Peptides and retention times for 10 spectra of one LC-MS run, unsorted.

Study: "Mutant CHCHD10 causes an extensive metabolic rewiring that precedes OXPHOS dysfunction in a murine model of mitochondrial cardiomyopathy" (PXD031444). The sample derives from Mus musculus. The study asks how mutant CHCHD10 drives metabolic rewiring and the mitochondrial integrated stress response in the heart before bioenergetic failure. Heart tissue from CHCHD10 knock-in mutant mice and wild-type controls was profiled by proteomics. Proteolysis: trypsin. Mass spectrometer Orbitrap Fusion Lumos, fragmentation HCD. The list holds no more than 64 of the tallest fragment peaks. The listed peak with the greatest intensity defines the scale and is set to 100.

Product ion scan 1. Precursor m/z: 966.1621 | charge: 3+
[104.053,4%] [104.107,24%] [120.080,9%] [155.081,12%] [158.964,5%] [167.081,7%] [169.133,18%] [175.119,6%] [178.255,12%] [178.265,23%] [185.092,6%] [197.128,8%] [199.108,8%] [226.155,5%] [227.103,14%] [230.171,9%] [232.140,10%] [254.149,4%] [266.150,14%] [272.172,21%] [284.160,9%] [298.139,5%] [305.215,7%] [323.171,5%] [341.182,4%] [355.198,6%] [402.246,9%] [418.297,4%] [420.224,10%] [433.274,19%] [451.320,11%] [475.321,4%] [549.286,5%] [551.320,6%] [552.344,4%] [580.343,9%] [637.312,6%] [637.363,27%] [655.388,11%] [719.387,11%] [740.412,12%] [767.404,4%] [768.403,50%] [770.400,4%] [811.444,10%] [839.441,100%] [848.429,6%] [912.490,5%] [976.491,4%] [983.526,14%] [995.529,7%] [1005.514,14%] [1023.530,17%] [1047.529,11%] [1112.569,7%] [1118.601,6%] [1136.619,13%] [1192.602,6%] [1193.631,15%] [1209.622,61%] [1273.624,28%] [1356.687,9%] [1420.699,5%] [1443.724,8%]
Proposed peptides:
1. (+304.21)-QFGMAPSIGPVSFPEAQEGLM(+15.99)GIGR | high, 99%
Matched peaks:
[104.053,4%][imm. M] [104.107,24%][none] [120.080,9%][imm. F] [155.081,12%][int. GP] [158.964,5%][none] [167.081,7%][int. PS-H2O] [169.133,18%][int. PV-CO] [175.119,6%][y1+] [178.255,12%][none] [178.265,23%][none] [185.092,6%][int. PS] [197.128,8%][int. PV] [199.108,8%][int. PE-CO] [226.155,5%][none] [227.103,14%][int. PE] [230.171,9%][none] [232.140,10%][y2+] [254.149,4%][int. GPV] [266.150,14%][int. PVS-H2O] [272.172,21%][none] [284.160,9%][int. PVS] [298.139,5%][int. PEA] [305.215,7%][intact tag] [323.171,5%][y6-NH3++] [341.182,4%][int. GPVS] [355.198,6%][int. PSIG] [402.246,9%][y4+] [418.297,4%][none] [420.224,10%][none] [433.274,19%][b1+] [451.320,11%][none] [475.321,4%][none] [549.286,5%][y5+] [551.320,6%][int. PSIGPV] [552.344,4%][a2+] [580.343,9%][b2+] [637.312,6%][y12++] [637.363,27%][b3+] [655.388,11%][y7-CH4SO+] [719.387,11%][y7+] [740.412,12%][a4+] [767.404,4%][none] [768.403,50%][b4+] [770.400,4%][none] [811.444,10%][a5+] [839.441,100%][b5+] [848.429,6%][y8+] [912.490,5%][y9-CH4SO+] [976.491,4%][y9+] [983.526,14%][y10-CH4SO+] [995.529,7%][a7+] [1005.514,14%][b7-H2O+] [1023.530,17%][b7+] [1047.529,11%][y10+] [1112.569,7%][y11-CH4SO+] [1118.601,6%][b8-H2O+] [1136.619,13%][b8+] [1192.602,6%][none] [1193.631,15%][b9+] [1209.622,61%][y12-CH4SO+] [1273.624,28%][y12+] [1356.687,9%][y13-CH4SO+] [1420.699,5%][y13+] [1443.724,8%][y14-CH4SO+]
tR = 94.1 min

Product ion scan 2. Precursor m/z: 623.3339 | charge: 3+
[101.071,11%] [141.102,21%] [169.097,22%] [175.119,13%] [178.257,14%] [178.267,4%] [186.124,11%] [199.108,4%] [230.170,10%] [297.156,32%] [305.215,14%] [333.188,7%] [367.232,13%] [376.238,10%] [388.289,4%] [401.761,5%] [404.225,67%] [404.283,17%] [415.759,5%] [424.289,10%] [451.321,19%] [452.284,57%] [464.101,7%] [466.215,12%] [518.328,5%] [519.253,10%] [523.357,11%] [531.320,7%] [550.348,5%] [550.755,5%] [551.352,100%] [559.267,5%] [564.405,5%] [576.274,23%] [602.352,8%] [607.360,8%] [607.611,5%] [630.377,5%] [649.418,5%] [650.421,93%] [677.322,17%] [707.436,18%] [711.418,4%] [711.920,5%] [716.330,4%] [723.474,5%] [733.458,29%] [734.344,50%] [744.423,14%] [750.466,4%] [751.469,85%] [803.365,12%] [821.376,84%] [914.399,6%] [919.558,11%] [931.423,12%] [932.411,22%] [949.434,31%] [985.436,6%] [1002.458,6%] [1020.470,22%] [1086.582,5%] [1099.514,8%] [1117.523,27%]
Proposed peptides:
1. (+304.21)-FVVTPAQSGTGDAGTR | high, 99%
Matched peaks:
[101.071,11%][imm. Q] [141.102,21%][int. PA-CO] [169.097,22%][int. PA] [175.119,13%][y1+] [178.257,14%][none] [178.267,4%][none] [186.124,11%][none] [199.108,4%][int. TP] [230.170,10%][none] [297.156,32%][int. PAQ] [305.215,14%][intact tag] [333.188,7%][y3+] [367.232,13%][none] [376.238,10%][none] [388.289,4%][none] [401.761,5%][none] [404.225,67%][y4+] [404.283,17%][none] [415.759,5%][none] [424.289,10%][a1+] [451.321,19%][none] [452.284,57%][b1+] [464.101,7%][none] [466.215,12%][y10-H2O++] [518.328,5%][none] [519.253,10%][y5+] [523.357,11%][a2+] [531.320,7%][none] [550.348,5%][none] [550.755,5%][y12-NH3++] [551.352,100%][b2+] [559.267,5%][y12++] [564.405,5%][none] [576.274,23%][y6+] [602.352,8%][none] [607.360,8%][none] [607.611,5%][none] [630.377,5%][none] [649.418,5%][none] [650.421,93%][b3+] [677.322,17%][y7+] [707.436,18%][none] [711.418,4%][none] [711.920,5%][none] [716.330,4%][y8-H2O+] [723.474,5%][a4+] [733.458,29%][b4-H2O+] [734.344,50%][y8+] [744.423,14%][none] [750.466,4%][none] [751.469,85%][b4+] [803.365,12%][y9-H2O+] [821.376,84%][y9+] [914.399,6%][none] [919.558,11%][b6+] [931.423,12%][y10-H2O+] [932.411,22%][y10-NH3+] [949.434,31%][y10+] [985.436,6%][none] [1002.458,6%][y11-H2O+] [1020.470,22%][y11+] [1086.582,5%][none] [1099.514,8%][y12-H2O+] [1117.523,27%][y12+]
tR = 43.9 min

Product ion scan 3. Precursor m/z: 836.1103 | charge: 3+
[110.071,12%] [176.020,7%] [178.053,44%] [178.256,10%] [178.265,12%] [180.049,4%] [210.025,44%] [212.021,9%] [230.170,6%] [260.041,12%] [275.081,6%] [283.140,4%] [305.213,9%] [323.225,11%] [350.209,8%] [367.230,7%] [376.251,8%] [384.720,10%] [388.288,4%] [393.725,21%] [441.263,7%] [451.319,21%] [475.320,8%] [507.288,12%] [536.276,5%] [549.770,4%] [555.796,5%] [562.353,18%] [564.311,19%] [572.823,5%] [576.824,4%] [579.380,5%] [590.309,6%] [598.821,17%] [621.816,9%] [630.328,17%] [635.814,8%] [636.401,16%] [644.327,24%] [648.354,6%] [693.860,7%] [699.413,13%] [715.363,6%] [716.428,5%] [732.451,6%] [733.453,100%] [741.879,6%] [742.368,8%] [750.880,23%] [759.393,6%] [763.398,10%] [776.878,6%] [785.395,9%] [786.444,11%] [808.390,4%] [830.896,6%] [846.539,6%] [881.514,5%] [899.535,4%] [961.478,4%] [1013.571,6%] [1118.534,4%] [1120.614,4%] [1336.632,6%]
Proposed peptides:
1. (+304.21)-AVSHSLNNC(+57.02)VNC(+57.02)LPGQK(+304.21) | high, 99%
Matched peaks:
[110.071,12%][imm. H] [176.020,7%][none] [178.053,44%][none] [178.256,10%][none] [178.265,12%][none] [180.049,4%][none] [210.025,44%][none] [212.021,9%][none] [230.170,6%][none] [260.041,12%][none] [275.081,6%][int. NC(+57.02)] [283.140,4%][int. PGQ] [305.213,9%][intact tag] [323.225,11%][none] [350.209,8%][b4++] [367.230,7%][y4++] [376.251,8%][b1+] [384.720,10%][b5-H2O++] [388.288,4%][none] [393.725,21%][b5++] [441.263,7%][b6-H2O++] [451.319,21%][y1+] [475.320,8%][b2+] [507.288,12%][b7++] [536.276,5%][none] [549.770,4%][none] [555.796,5%][b8-NH3++] [562.353,18%][b3+] [564.311,19%][b8++] [572.823,5%][none] [576.824,4%][none] [579.380,5%][y2+] [590.309,6%][none] [598.821,17%][none] [621.816,9%][none] [630.328,17%][none] [635.814,8%][b9-NH3++] [636.401,16%][y3+] [644.327,24%][b9++] [648.354,6%][none] [693.860,7%][b10++] [699.413,13%][b4+] [715.363,6%][none] [716.428,5%][y4-NH3+] [732.451,6%][none] [733.453,100%][y4+] [741.879,6%][b11-H2O++] [742.368,8%][b11-NH3++] [750.880,23%][b11++] [759.393,6%][none] [763.398,10%][none] [776.878,6%][none] [785.395,9%][none] [786.444,11%][b5+] [808.390,4%][none] [830.896,6%][b12++] [846.539,6%][y5+] [881.514,5%][b6-H2O+] [899.535,4%][b6+] [961.478,4%][none] [1013.571,6%][b7+] [1118.534,4%][none] [1120.614,4%][y7+] [1336.632,6%][none]
tR = 41.9 min

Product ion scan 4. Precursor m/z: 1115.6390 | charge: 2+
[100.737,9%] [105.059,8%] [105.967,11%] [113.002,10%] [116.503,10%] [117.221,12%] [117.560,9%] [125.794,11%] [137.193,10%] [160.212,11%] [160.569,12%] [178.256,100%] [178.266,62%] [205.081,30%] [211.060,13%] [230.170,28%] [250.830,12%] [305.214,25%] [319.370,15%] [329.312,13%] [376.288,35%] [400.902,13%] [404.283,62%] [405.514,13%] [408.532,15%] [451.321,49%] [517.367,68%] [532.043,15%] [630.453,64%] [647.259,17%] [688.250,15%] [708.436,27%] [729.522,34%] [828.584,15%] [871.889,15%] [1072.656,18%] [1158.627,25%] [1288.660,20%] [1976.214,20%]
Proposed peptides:
1. (+304.21)-VLLVVDEPHTDWAK(+304.21) | high, 99%
Matched peaks:
[100.737,9%][none] [105.059,8%][none] [105.967,11%][none] [113.002,10%][none] [116.503,10%][none] [117.221,12%][none] [117.560,9%][none] [125.794,11%][none] [137.193,10%][none] [160.212,11%][none] [160.569,12%][none] [178.256,100%][none] [178.266,62%][none] [205.081,30%][none] [211.060,13%][none] [230.170,28%][none] [250.830,12%][none] [305.214,25%][intact tag] [319.370,15%][none] [329.312,13%][none] [376.288,35%][a1+] [400.902,13%][none] [404.283,62%][b1+] [405.514,13%][none] [408.532,15%][none] [451.321,49%][y1+] [517.367,68%][b2+] [532.043,15%][none] [630.453,64%][b3+] [647.259,17%][none] [688.250,15%][none] [708.436,27%][y3+] [729.522,34%][b4+] [828.584,15%][b5+] [871.889,15%][none] [1072.656,18%][b7+] [1158.627,25%][y7+] [1288.660,20%][none] [1976.214,20%][none]
tR = 77.1 min

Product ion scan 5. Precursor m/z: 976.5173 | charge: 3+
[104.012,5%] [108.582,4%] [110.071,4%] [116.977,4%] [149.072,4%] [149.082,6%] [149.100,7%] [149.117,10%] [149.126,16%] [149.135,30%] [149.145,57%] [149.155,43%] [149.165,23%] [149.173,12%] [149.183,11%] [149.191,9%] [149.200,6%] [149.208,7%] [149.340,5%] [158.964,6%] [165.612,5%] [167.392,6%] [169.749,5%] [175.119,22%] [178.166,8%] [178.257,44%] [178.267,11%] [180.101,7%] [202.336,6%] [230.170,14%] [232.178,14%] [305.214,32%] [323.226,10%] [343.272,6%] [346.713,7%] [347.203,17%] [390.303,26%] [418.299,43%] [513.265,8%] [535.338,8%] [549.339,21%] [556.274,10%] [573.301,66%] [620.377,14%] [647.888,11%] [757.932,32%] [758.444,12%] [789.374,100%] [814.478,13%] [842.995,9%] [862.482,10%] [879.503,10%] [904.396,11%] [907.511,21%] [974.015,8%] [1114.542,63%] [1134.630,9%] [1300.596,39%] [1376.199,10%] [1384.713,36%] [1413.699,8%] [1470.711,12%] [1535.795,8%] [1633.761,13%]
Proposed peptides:
1. (+304.21)-IMAQNK(+304.21)YGIGEPLDSEPETAR | high, 99%
Matched peaks:
[104.012,5%][none] [108.582,4%][none] [110.071,4%][none] [116.977,4%][none] [149.072,4%][none] [149.082,6%][none] [149.100,7%][none] [149.117,10%][none] [149.126,16%][none] [149.135,30%][none] [149.145,57%][none] [149.155,43%][none] [149.165,23%][none] [149.173,12%][none] [149.183,11%][none] [149.191,9%][none] [149.200,6%][none] [149.208,7%][none] [149.340,5%][none] [158.964,6%][none] [165.612,5%][none] [167.392,6%][none] [169.749,5%][none] [175.119,22%][y1+] [178.166,8%][none] [178.257,44%][none] [178.267,11%][none] [180.101,7%][none] [202.336,6%][none] [230.170,14%][none] [232.178,14%][none] [305.214,32%][intact tag] [323.226,10%][none] [343.272,6%][none] [346.713,7%][none] [347.203,17%][y3+] [390.303,26%][a1+] [418.299,43%][b1+] [513.265,8%][none] [535.338,8%][none] [549.339,21%][b2+] [556.274,10%][y5-NH3+] [573.301,66%][y5+] [620.377,14%][b3+] [647.888,11%][b6++] [757.932,32%][b8++] [758.444,12%][none] [789.374,100%][y7+] [814.478,13%][b9++] [842.995,9%][b10++] [862.482,10%][b5+] [879.503,10%][none] [904.396,11%][y8+] [907.511,21%][b11++] [974.015,8%][none] [1114.542,63%][y10+] [1134.630,9%][none] [1300.596,39%][y12+] [1376.199,10%][none] [1384.713,36%][none] [1413.699,8%][y13+] [1470.711,12%][y14+] [1535.795,8%][none] [1633.761,13%][y15+]
tR = 60.9 min

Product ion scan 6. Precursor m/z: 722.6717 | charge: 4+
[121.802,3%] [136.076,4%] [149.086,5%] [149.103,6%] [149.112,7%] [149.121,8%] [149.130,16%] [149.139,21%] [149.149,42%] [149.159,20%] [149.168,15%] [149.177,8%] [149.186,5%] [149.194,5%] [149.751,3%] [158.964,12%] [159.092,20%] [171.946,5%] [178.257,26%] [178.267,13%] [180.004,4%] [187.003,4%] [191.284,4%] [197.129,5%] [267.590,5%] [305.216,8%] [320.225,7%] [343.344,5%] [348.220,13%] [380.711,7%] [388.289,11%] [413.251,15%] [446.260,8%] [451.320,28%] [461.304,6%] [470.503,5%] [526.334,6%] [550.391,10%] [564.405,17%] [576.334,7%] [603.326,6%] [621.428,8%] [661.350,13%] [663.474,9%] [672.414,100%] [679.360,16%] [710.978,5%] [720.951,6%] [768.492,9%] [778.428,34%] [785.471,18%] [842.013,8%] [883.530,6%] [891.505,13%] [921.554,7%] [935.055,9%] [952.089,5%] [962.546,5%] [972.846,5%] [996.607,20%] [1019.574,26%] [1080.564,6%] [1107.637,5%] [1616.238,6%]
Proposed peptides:
1. (+304.21)-EASSVLQWLESK(+304.21)EEVLK(+304.21) | high, 99%
Matched peaks:
[121.802,3%][none] [136.076,4%][none] [149.086,5%][none] [149.103,6%][none] [149.112,7%][none] [149.121,8%][none] [149.130,16%][none] [149.139,21%][none] [149.149,42%][none] [149.159,20%][none] [149.168,15%][none] [149.177,8%][none] [149.186,5%][none] [149.194,5%][none] [149.751,3%][none] [158.964,12%][none] [159.092,20%][imm. W] [171.946,5%][none] [178.257,26%][none] [178.267,13%][none] [180.004,4%][none] [187.003,4%][none] [191.284,4%][none] [197.129,5%][none] [267.590,5%][none] [305.216,8%][intact tag] [320.225,7%][none] [343.344,5%][none] [348.220,13%][none] [380.711,7%][none] [388.289,11%][none] [413.251,15%][none] [446.260,8%][none] [451.320,28%][y1+] [461.304,6%][none] [470.503,5%][none] [526.334,6%][none] [550.391,10%][none] [564.405,17%][y2+] [576.334,7%][none] [603.326,6%][none] [621.428,8%][none] [661.350,13%][b4-H2O+] [663.474,9%][y3+] [672.414,100%][none] [679.360,16%][b4+] [710.978,5%][none] [720.951,6%][y7++] [768.492,9%][none] [778.428,34%][b5+] [785.471,18%][y8++] [842.013,8%][y9++] [883.530,6%][none] [891.505,13%][b6+] [921.554,7%][y5+] [935.055,9%][y10++] [952.089,5%][none] [962.546,5%][none] [972.846,5%][none] [996.607,20%][none] [1019.574,26%][b7+] [1080.564,6%][none] [1107.637,5%][none] [1616.238,6%][none]
tR = 111.4 min

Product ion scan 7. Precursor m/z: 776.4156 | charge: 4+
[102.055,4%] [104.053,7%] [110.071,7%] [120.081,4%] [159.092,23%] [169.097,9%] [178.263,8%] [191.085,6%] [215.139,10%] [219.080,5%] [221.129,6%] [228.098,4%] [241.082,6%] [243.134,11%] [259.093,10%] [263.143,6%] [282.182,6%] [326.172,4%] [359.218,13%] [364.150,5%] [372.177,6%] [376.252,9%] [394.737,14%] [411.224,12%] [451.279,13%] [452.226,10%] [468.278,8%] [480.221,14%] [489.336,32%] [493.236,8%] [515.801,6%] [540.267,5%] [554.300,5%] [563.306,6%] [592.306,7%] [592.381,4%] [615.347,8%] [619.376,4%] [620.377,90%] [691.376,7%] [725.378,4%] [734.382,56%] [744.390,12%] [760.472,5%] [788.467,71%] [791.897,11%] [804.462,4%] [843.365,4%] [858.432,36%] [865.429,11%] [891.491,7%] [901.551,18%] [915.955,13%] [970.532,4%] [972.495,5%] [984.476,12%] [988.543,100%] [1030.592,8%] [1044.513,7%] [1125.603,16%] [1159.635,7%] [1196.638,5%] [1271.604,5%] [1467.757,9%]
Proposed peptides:
1. (+304.21)-ALMPALEELTFDPSSAHPSLVVSSSGR | fairly high, 90%
Matched peaks:
[102.055,4%][imm. E] [104.053,7%][imm. M] [110.071,7%][imm. H] [120.081,4%][imm. F] [159.092,23%][none] [169.097,9%][int. PA] [178.263,8%][none] [191.085,6%][none] [215.139,10%][int. LT] [219.080,5%][none] [221.129,6%][none] [228.098,4%][none] [241.082,6%][int. EE-H2O] [243.134,11%][int. LE] [259.093,10%][int. EE] [263.143,6%][none] [282.182,6%][int. PAL] [326.172,4%][none] [359.218,13%][none] [364.150,5%][int. TFD] [372.177,6%][int. LEE] [376.252,9%][b1+] [394.737,14%][none] [411.224,12%][int. PALE] [451.279,13%][none] [452.226,10%][none] [468.278,8%][none] [480.221,14%][int. PSSAH] [489.336,32%][b2+] [493.236,8%][y5+] [515.801,6%][none] [540.267,5%][int. PALEE] [554.300,5%][y11-H2O++] [563.306,6%][y11++] [592.306,7%][y6+] [592.381,4%][a3+] [615.347,8%][none] [619.376,4%][none] [620.377,90%][b3+] [691.376,7%][y7+] [725.378,4%][y15-H2O++] [734.382,56%][y15++] [744.390,12%][none] [760.472,5%][a5+] [788.467,71%][b5+] [791.897,11%][y16++] [804.462,4%][y8+] [843.365,4%][none] [858.432,36%][none] [865.429,11%][y17++] [891.491,7%][y9+] [901.551,18%][b6+] [915.955,13%][y18++] [970.532,4%][y10-H2O+] [972.495,5%][y19++] [984.476,12%][none] [988.543,100%][y10+] [1030.592,8%][b7+] [1044.513,7%][none] [1125.603,16%][y11+] [1159.635,7%][b8+] [1196.638,5%][y12+] [1271.604,5%][none] [1467.757,9%][y15+]
tR = 100.6 min

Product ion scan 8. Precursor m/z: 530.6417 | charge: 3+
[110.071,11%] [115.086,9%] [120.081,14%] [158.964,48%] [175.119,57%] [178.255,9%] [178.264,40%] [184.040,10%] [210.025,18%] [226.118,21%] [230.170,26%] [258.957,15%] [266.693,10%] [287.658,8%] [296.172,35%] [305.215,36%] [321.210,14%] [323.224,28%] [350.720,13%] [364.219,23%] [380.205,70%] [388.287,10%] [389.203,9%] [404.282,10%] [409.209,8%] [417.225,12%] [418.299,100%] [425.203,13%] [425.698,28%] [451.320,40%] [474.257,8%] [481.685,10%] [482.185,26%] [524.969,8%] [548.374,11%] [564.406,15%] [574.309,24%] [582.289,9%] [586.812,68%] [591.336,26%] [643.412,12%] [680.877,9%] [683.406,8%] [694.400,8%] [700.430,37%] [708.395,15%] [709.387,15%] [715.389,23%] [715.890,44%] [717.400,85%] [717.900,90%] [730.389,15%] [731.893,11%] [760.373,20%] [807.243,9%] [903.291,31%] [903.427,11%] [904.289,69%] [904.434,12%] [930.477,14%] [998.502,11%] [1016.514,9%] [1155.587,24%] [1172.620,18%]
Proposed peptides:
1. (+304.21)-LPQGLGEPYRR | high, 99%
Matched peaks:
[110.071,11%][none] [115.086,9%][none] [120.081,14%][none] [158.964,48%][none] [175.119,57%][y1+] [178.255,9%][none] [178.264,40%][none] [184.040,10%][none] [210.025,18%][none] [226.118,21%][none] [230.170,26%][none] [258.957,15%][none] [266.693,10%][none] [287.658,8%][y4-NH3++] [296.172,35%][y4++] [305.215,36%][intact tag] [321.210,14%][none] [323.224,28%][none] [350.720,13%][none] [364.219,23%][none] [380.205,70%][none] [388.287,10%][none] [389.203,9%][y6++] [404.282,10%][none] [409.209,8%][none] [417.225,12%][int. PYR] [418.299,100%][b1+] [425.203,13%][none] [425.698,28%][none] [451.320,40%][none] [474.257,8%][y8++] [481.685,10%][none] [482.185,26%][none] [524.969,8%][precursor-NH3+++] [548.374,11%][none] [564.406,15%][none] [574.309,24%][y4-NH3+] [582.289,9%][int. PQGLGE] [586.812,68%][y10++] [591.336,26%][y4+] [643.412,12%][b3+] [680.877,9%][none] [683.406,8%][b4-NH3+] [694.400,8%][none] [700.430,37%][b4+] [708.395,15%][none] [709.387,15%][none] [715.389,23%][none] [715.890,44%][none] [717.400,85%][none] [717.900,90%][none] [730.389,15%][none] [731.893,11%][none] [760.373,20%][y6-NH3+] [807.243,9%][none] [903.291,31%][none] [903.427,11%][none] [904.289,69%][none] [904.434,12%][none] [930.477,14%][y8-NH3+] [998.502,11%][none] [1016.514,9%][none] [1155.587,24%][y10-NH3+] [1172.620,18%][y10+]
tR = 43.1 min

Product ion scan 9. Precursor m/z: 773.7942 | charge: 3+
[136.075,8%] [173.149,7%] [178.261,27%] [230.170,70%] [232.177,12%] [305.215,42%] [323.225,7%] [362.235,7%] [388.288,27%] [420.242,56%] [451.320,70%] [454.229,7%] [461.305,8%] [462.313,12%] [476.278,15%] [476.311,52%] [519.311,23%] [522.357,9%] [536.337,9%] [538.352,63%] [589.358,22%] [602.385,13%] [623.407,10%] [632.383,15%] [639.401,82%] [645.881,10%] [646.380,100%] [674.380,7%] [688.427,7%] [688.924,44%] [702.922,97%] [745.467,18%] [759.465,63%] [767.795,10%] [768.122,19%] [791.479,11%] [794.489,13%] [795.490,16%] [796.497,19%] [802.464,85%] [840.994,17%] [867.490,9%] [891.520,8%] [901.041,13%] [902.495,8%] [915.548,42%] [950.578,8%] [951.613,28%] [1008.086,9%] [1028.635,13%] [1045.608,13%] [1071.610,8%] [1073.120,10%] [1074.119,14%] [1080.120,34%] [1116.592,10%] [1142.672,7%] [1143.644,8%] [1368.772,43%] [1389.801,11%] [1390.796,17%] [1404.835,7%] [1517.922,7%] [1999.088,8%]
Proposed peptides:
1. (+304.21)-DVK(+304.21)PENLLYTSK(+304.21) | high, 99%
Matched peaks:
[136.075,8%][imm. Y] [173.149,7%][none] [178.261,27%][none] [230.170,70%][none] [232.177,12%][none] [305.215,42%][intact tag] [323.225,7%][none] [362.235,7%][none] [388.288,27%][none] [420.242,56%][b1+] [451.320,70%][y1+] [454.229,7%][int. PENL] [461.305,8%][none] [462.313,12%][none] [476.278,15%][none] [476.311,52%][b3++] [519.311,23%][b2+] [522.357,9%][none] [536.337,9%][none] [538.352,63%][y2+] [589.358,22%][b5++] [602.385,13%][none] [623.407,10%][none] [632.383,15%][none] [639.401,82%][y3+] [645.881,10%][none] [646.380,100%][b6++] [674.380,7%][none] [688.427,7%][none] [688.924,44%][none] [702.922,97%][b7++] [745.467,18%][none] [759.465,63%][b8++] [767.795,10%][precursor-H2O+++] [768.122,19%][precursor-NH3+++] [791.479,11%][none] [794.489,13%][none] [795.490,16%][none] [796.497,19%][none] [802.464,85%][y4+] [840.994,17%][b9++] [867.490,9%][none] [891.520,8%][b10++] [901.041,13%][y10++] [902.495,8%][none] [915.548,42%][y5+] [950.578,8%][y11++] [951.613,28%][b3+] [1008.086,9%][none] [1028.635,13%][y6+] [1045.608,13%][none] [1071.610,8%][none] [1073.120,10%][none] [1074.119,14%][none] [1080.120,34%][none] [1116.592,10%][none] [1142.672,7%][y7+] [1143.644,8%][none] [1368.772,43%][y9+] [1389.801,11%][none] [1390.796,17%][none] [1404.835,7%][b7+] [1517.922,7%][b8+] [1999.088,8%][none]
tR = 59.8 min

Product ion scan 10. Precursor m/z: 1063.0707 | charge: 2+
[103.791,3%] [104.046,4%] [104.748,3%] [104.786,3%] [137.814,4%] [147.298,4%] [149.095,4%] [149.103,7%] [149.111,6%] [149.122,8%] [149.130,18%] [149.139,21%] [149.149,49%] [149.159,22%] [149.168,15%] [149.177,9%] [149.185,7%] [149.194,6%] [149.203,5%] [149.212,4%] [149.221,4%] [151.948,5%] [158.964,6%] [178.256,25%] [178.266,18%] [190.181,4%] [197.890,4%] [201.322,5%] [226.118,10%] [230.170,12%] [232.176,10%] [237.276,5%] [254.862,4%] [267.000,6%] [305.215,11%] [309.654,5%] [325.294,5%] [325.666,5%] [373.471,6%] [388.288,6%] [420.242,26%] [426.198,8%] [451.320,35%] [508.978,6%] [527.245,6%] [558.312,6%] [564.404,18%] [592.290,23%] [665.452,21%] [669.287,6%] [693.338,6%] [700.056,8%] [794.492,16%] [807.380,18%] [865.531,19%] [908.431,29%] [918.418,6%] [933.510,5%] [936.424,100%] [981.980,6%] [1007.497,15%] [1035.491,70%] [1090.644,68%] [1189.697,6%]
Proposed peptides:
1. (+304.21)-DGDTNEVPQAETLK(+304.21) | high, 99%
Matched peaks:
[103.791,3%][none] [104.046,4%][none] [104.748,3%][none] [104.786,3%][none] [137.814,4%][none] [147.298,4%][none] [149.095,4%][none] [149.103,7%][none] [149.111,6%][none] [149.122,8%][none] [149.130,18%][none] [149.139,21%][none] [149.149,49%][none] [149.159,22%][none] [149.168,15%][none] [149.177,9%][none] [149.185,7%][none] [149.194,6%][none] [149.203,5%][none] [149.212,4%][none] [149.221,4%][none] [151.948,5%][none] [158.964,6%][none] [178.256,25%][none] [178.266,18%][none] [190.181,4%][none] [197.890,4%][none] [201.322,5%][none] [226.118,10%][int. PQ] [230.170,12%][none] [232.176,10%][none] [237.276,5%][none] [254.862,4%][none] [267.000,6%][none] [305.215,11%][intact tag] [309.654,5%][none] [325.294,5%][none] [325.666,5%][none] [373.471,6%][none] [388.288,6%][none] [420.242,26%][b1+] [426.198,8%][int. PQAE] [451.320,35%][y1+] [508.978,6%][none] [527.245,6%][int. PQAET] [558.312,6%][none] [564.404,18%][y2+] [592.290,23%][b3+] [665.452,21%][y3+] [669.287,6%][none] [693.338,6%][b4+] [700.056,8%][none] [794.492,16%][y4+] [807.380,18%][b5+] [865.531,19%][y5+] [908.431,29%][a6+] [918.418,6%][b6-H2O+] [933.510,5%][none] [936.424,100%][b6+] [981.980,6%][none] [1007.497,15%][a7+] [1035.491,70%][b7+] [1090.644,68%][y7+] [1189.697,6%][none]
tR = 43.3 min